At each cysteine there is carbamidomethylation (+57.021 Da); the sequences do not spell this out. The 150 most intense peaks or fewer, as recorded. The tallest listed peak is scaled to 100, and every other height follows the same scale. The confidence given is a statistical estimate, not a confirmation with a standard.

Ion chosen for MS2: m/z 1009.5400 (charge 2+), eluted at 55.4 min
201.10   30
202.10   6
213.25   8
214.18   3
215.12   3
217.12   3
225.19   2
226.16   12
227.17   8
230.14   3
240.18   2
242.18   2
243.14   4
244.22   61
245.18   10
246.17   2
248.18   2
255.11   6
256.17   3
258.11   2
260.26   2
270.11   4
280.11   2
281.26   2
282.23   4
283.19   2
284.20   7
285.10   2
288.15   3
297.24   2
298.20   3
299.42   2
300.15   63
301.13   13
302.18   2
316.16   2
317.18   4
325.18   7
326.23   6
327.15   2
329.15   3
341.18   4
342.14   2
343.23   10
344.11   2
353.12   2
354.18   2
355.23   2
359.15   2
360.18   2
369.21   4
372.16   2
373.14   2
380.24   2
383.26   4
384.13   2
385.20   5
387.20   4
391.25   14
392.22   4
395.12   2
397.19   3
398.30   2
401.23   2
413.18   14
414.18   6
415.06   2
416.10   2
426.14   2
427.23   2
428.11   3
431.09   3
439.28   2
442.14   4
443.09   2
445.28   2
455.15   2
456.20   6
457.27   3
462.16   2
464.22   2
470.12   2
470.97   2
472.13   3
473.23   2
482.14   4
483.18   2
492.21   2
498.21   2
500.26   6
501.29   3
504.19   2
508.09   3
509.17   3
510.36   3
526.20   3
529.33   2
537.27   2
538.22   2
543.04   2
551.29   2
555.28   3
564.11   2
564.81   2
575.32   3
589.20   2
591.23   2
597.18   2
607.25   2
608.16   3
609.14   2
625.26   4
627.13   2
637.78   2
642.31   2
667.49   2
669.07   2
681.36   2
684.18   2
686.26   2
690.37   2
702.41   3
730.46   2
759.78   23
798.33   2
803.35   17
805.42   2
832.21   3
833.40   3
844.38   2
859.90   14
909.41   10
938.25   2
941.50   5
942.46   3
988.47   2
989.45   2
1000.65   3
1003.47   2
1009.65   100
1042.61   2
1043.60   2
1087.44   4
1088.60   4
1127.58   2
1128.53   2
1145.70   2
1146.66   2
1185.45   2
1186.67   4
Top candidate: no confident match
Precursor neutral mass: 2017.065 Da

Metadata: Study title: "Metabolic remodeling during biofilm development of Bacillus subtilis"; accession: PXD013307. Organism of origin: Bacillus subtilis subsp. subtilis NCIB 3610 = ATCC 6051 = DSM 10. Time-resolved study of metabolic remodeling during pellicle biofilm development in Bacillus subtilis, combining metabolomics, transcriptomics and proteomics. Biofilm cells were sampled at time points from 8 to 32 hours of growth; these runs are proteomic analyses of late biofilm time points. Sample conditions: strain: NCIB 3610; material: pellicle biofilm cells; time: 28 h. The peptides come from proteins digested with trypsin. Fragment ions were generated by HCD. Low-resolution MS/MS; allow 0.5 m/z on fragment masses.